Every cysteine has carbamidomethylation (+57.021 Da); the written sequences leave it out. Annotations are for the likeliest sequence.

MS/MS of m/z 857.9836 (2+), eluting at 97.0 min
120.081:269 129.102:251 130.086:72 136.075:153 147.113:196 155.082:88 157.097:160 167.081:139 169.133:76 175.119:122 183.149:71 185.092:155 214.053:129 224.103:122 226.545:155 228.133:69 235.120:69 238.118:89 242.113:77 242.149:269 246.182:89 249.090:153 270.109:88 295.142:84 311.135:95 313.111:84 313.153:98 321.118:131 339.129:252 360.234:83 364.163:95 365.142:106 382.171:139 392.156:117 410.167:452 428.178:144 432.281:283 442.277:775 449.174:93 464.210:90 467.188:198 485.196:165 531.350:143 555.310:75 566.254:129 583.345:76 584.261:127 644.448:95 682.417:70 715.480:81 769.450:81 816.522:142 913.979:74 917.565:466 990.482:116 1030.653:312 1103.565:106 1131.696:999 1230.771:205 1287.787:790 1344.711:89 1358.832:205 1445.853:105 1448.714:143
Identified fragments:
147.113: y1
246.182: y2
432.281: y4
531.350: y5
715.480: y7
816.522: y8
917.565: y9
1030.653: y10
1131.696: y11
1230.771: y12
1287.787: y13
1358.832: y14
1445.853: y15
270.109: b3
428.178: b5
485.196: b6
584.261: b7
129.102: y1-H2O
130.086: y1-NH3
339.129: b4-H2O
410.167: b5-H2O
467.188: b6-H2O
566.254: b7-H2O
242.113: a3
155.082: int GP
157.097: int GV
167.081: int PS-H2O
185.092: int PS
228.133: int AGV
313.153: int GPSA
Best match: DGPSAGVTITTALVSVVK
Confidence: 0.99
Modifications: none; Formula: C75H131N19O26; Calculated monoisotopic mass: 1713.9513 Da; Share of listed intensity explained: 60%; Measured neutral mass: 1713.953 Da; Order not fixed by the main ion series: D1-P3, A12-L13, S15-V16

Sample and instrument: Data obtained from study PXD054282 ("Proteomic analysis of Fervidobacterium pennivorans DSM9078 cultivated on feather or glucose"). Sample source (organism): Fervidobacterium pennivorans DSM 9078. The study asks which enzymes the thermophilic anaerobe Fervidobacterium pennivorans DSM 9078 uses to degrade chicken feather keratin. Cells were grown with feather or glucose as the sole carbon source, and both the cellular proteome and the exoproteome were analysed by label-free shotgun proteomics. Digestion protease: trypsin. The data come from Orbitrap Exploris 480.